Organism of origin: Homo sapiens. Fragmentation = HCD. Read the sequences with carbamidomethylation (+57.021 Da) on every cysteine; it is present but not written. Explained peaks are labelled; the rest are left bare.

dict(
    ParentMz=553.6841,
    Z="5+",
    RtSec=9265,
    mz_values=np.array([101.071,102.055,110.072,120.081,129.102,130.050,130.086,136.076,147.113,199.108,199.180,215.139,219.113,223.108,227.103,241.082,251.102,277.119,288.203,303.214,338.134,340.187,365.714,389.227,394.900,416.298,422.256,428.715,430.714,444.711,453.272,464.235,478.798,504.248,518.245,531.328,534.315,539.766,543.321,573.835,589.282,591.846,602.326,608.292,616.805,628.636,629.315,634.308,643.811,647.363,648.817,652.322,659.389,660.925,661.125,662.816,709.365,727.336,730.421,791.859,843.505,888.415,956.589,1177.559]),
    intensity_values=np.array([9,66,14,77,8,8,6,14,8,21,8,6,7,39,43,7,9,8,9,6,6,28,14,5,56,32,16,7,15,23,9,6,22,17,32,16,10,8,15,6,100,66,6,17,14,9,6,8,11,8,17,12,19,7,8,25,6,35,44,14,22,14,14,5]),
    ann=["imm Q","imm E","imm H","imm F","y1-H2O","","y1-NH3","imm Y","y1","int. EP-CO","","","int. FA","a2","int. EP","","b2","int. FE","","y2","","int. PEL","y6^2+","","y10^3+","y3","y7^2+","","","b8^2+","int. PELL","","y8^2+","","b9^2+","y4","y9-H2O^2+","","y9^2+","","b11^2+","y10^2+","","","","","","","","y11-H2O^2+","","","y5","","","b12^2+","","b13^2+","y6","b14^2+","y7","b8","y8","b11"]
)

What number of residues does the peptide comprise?
Peptide length = 24 residues.

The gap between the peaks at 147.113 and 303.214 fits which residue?
Between the peaks lies a gap of 156.101, matching arginine (R), for which the residue mass is 156.101.

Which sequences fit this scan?
1. SYMVRGGHFAAFEEPELLAQDIRK (99%)

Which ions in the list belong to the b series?
b2, b8, b9, b11, b12, b13 and b14.